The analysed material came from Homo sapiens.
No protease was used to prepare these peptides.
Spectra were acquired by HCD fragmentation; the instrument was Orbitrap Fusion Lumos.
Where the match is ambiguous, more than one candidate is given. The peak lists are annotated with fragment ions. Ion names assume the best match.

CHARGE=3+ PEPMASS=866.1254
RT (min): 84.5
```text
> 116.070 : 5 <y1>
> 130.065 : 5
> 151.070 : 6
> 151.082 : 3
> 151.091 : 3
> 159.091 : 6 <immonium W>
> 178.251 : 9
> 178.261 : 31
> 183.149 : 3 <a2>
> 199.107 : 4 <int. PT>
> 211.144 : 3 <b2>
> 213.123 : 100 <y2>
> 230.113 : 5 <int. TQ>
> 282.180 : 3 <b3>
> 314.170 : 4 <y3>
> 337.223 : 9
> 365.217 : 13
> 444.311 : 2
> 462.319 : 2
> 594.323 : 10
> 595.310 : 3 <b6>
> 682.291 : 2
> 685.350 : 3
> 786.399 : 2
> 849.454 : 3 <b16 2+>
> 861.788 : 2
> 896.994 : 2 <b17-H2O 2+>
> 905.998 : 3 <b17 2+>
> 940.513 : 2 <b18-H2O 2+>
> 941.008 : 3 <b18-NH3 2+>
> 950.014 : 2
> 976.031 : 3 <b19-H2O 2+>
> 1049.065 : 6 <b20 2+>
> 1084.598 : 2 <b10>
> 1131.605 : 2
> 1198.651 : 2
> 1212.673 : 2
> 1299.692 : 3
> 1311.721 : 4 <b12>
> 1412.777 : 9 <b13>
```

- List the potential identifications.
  {"IPAPTDLKFTQVTPTSLSAQWTPP": "98%"}

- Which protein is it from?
  Fibronectin (FN1, P02751), residues 1813 to 1836.

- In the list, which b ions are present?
  b2, b3, b6, b10, b12, b13, b16, b17 and b20.